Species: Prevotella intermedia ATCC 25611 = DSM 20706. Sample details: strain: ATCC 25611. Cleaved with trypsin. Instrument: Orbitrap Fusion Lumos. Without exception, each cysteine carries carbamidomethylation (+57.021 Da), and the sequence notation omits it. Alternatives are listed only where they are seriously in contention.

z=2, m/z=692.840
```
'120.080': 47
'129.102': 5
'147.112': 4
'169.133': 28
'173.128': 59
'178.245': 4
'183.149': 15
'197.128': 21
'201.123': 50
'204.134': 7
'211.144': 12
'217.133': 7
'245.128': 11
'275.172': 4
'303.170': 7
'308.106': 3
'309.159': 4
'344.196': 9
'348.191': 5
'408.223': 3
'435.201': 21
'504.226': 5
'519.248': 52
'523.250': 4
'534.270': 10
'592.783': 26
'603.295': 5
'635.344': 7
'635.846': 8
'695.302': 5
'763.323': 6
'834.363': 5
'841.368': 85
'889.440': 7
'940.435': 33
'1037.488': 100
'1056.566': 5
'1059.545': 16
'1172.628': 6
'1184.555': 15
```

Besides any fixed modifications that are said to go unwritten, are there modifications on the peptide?
No reportable modification.

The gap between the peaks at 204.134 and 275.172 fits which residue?
The two peaks differ by 71.038; this matches alanine (A), residue mass 71.037.

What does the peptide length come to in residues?
Residues: 12.

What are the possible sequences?
* SIFPVFCVCAGK | 99%

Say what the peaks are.
Imm-F at 120.080, y1-H2O at 129.102, y1 at 147.112, int PV-CO at 169.133, a2 at 173.128, int PV at 197.128, b2 at 201.123, y2 at 204.134, int FP-CO at 217.133, int FP at 245.128, y3 at 275.172, int FC at 308.106, int FPV at 344.196, b3 at 348.191, y4 at 435.201, int PVFC at 504.226, y9++ at 519.248, y5 at 534.270, y10++ at 592.783, int PVFCV at 603.295, int PVFCVC at 763.323, y7 at 841.368, y8 at 940.435, y9 at 1037.488, y10 at 1184.555